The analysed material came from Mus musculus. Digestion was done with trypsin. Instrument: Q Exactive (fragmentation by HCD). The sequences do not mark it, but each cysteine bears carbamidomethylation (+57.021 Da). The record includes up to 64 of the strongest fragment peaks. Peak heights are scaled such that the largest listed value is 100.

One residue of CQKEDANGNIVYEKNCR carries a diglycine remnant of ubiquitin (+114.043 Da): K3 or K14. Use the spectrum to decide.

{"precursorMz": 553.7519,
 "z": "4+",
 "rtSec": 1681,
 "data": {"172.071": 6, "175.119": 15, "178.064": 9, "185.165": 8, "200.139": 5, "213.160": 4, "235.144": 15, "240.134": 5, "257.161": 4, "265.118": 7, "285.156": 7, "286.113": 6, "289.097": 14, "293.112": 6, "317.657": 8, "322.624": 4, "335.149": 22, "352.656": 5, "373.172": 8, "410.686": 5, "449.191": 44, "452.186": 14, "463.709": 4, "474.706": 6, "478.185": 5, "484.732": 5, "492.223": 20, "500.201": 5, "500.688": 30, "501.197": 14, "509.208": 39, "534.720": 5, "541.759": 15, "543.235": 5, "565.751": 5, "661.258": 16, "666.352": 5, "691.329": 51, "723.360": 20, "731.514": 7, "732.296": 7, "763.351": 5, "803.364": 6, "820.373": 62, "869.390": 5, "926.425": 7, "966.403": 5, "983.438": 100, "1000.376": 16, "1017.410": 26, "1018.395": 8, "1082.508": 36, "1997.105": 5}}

What is seen for y(4)+ at 691.329, y(5)+ at 820.373 and y(6)+ at 983.438 fits K14 and does not fit K3. Site = K14; peptide = CQKEDANGNIVYEK[+114.0429]NCR.

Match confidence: very strong, 99%
Fragment ions: y(6)+ (983.44); y(5)+ (820.37); y(4)+ (691.33); y(3)+ (449.19); b(9)++ (509.21); y(7)+ (1082.51); b(9)-NH3++ (500.69); b(9)+ (1017.41); y(2)+ (335.15); y(6)++ (492.22); b(5)+ (661.26); b(9)-NH3+ (1000.38); y(1)+ (175.12); y(7)++ (541.76); b(2)+ (289.10); b(8)++ (452.19); int(IV-CO) (185.17); int(KED) (373.17); b(6)+ (732.30); int(YE-CO) (265.12); int(GNI) (285.16); int(YE) (293.11); int(NG) (172.07); int(NGN) (286.11); b(10)++ (565.75); y(6)-NH3+ (966.40); y(5)++ (410.69); b(9)-H2O++ (500.20); b(5)-NH3++ (322.62); int(QK) (257.16); int(IV) (213.16)